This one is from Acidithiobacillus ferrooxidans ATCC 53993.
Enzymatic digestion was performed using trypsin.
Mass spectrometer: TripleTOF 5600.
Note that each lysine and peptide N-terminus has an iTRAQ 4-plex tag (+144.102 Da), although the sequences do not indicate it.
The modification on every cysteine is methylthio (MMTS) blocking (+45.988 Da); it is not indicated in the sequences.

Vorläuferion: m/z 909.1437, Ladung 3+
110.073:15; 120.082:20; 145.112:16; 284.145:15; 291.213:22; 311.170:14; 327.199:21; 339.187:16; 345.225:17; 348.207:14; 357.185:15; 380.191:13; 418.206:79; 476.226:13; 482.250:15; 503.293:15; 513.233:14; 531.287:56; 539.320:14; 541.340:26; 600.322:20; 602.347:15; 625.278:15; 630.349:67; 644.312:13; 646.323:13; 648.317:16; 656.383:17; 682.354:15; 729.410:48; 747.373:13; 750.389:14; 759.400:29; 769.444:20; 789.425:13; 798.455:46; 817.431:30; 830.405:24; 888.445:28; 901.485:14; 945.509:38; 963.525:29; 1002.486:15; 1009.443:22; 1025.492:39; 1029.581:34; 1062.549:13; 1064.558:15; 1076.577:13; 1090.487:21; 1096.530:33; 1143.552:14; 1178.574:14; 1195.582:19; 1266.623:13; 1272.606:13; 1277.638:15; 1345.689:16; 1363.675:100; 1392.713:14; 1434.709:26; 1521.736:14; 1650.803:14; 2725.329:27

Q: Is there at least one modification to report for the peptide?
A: No modification to report.

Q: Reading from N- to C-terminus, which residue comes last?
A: The residue is arginine (R).

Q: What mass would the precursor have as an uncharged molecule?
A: That works out to 2724.409 Da: (m/z − 1.00728) × 3.

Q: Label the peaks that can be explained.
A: 345.225 [y3]; 646.323 [y6]; 759.400 [y7]; 888.445 [y8]; 1025.492 [y9]; 1096.530 [y10]; 1195.582 [y11]; 1266.623 [y12]; 1363.675 [y13]; 682.354 [y13(2+)]; 1434.709 [y14]; 1521.736 [y15]; 418.206 [b3]; 531.287 [b4]; 630.349 [b5]; 729.410 [b6]; 963.525 [b8]; 1178.574 [y11-17]; 798.455 [b7-18]; 945.509 [b8-18]; 1345.689 [b12-17]; 503.293 [a4]; 380.191 [int. HEL]; 110.073 [immonium H]; 120.082 [immonium F]

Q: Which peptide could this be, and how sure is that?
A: GTDLVVSFIQSAPAVAHELGEDAVR
Assignment confidence: confident, 99%

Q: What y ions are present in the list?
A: y3, y6, y7, y8, y9, y10, y11, y12, y13, y14 and y15.